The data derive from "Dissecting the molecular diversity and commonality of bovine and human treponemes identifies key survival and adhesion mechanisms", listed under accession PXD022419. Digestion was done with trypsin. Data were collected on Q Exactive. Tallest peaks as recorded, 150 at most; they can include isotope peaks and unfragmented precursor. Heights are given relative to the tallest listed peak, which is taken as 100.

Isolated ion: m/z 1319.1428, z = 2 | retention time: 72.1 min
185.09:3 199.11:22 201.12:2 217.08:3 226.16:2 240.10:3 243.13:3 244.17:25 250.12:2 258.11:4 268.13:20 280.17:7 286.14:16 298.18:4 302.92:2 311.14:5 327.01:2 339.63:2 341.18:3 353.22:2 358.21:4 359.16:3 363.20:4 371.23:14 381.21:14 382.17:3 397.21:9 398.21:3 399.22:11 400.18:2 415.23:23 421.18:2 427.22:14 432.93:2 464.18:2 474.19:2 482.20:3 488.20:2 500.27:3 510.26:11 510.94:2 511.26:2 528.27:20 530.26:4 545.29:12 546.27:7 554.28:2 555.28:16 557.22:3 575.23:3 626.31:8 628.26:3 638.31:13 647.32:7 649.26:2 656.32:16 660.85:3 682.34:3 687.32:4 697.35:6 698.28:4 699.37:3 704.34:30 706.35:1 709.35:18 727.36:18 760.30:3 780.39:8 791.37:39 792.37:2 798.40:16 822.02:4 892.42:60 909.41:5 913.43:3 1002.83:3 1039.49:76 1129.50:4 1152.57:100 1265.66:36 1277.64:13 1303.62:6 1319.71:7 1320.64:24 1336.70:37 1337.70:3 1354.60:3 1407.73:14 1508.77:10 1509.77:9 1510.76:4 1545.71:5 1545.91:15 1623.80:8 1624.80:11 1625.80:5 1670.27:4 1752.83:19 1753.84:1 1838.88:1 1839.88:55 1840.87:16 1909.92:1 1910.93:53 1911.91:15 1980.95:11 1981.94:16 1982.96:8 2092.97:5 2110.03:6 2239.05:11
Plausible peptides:
1. TPSIEQAASEDTAAILFTSGTMGNPK - 99%
Modifications: none | Calculated monoisotopic mass: 2636.2640 Da | Precursor error: +2.7 ppm | Share of listed intensity explained: 77% | Measured neutral mass: 2636.271 Da | Stretches of unproven order: T1-P2, S9-E10, P25-K26
Marked peaks: 1152.57 y11, 1039.49 y10, 892.42 y9, 1839.88 y18, 1910.93 y19, 791.37 y8, 1336.70 y13, 1265.66 y12, 704.34 y7, 244.17 y2, 415.23 y4, 199.11 b2, 268.13 b3-H2O, 528.27 b5, 727.36 b7, 709.35 b7-H2O, 656.32 b6, 555.28 int PSIEQ, 286.14 b3, 1840.87 y18 iso1, 798.40 b8, 381.21 b4-H2O, 427.22 int PSIE, 371.23 a4, 1407.73 y14, 638.31 b6-H2O, 510.26 b5-H2O, 1624.80 y16 iso1, 2239.05 y22, 399.22 b4, 1623.80 y16, 626.31 int PSIEQA, 780.39 b8-H2O, 647.32 y6, 280.17 int PSI-H2O, 546.27 y5, 2110.03 y21, 2092.97 y21-NH3, 1625.80 y16 iso2, 1129.50 b11, 298.18 int PSI, 358.21 y3, 258.11 int EQ, 687.32 y7-NH3, 240.10 int EQ-H2O, 185.09 int PS, 1337.70 y13 iso1, 359.16 int AASE, 500.27 a5, 699.37 a7, 398.21 y4-NH3, 341.18 y3-NH3, 243.13 int IE, 217.08 int SE, 400.18 int EQAA, 226.16 y2-H2O, 201.12 int SI, 792.37 y8 iso1, 511.26 b5-H2O iso1